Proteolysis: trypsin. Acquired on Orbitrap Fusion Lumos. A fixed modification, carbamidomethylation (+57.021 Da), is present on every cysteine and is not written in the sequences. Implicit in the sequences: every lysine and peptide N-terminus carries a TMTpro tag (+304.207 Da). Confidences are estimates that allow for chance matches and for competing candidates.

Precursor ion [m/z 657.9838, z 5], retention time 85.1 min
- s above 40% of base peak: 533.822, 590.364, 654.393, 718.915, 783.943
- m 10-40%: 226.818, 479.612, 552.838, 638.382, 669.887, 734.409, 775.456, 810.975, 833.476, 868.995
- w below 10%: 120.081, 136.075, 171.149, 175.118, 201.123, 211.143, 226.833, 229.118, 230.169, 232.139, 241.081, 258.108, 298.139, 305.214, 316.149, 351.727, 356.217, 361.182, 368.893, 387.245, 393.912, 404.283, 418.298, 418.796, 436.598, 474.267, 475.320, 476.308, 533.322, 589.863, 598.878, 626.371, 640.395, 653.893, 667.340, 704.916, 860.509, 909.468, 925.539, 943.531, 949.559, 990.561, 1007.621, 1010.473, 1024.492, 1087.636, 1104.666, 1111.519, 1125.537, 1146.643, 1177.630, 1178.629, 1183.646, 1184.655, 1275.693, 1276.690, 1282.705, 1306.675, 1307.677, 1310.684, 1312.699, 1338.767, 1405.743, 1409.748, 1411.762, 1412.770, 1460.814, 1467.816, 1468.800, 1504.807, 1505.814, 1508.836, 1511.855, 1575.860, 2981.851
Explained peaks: {"718.915": "b(7)++", "533.822": "b(4)++", "590.364": "b(5)++", "654.393": "b(6)++", "783.943": "y(11)++", "810.975": "b(9)++", "734.409": "y(10)++", "552.838": "y(7)++", "669.887": "y(9)++", "775.456": "b(8)++", "833.476": "y(12)++", "868.995": "y(13)++", "626.371": "y(8)++", "476.308": "b(3)++", "1104.666": "y(7)+", "860.509": "b(10)++", "418.796": "b(2)++", "232.139": "y(2)+", "258.108": "internal-QE", "474.267": "y(4)+", "120.081": "immonium F", "229.118": "internal-DL", "925.539": "y(14)++", "305.214": "cleaved tag", "368.893": "y(7)+++", "201.123": "internal-DL-CO", "404.283": "b(1)+", "175.118": "y(1)+", "1338.767": "y(9)+", "316.149": "internal-VES", "361.182": "y(3)+", "1467.816": "y(10)+", "298.139": "internal-VES-H2O", "1087.636": "y(7)-NH3+", "1007.621": "y(6)+"}
ID: VKDDLQELAVVESFPTKIEGR
Conf.: 99%
Modified residues: only the fixed ones
Elemental formula: C129[13C]21H248N30[15N]6O44
Calculated monoisotopic mass: 3284.8802 Da
Intensity explained: 76%
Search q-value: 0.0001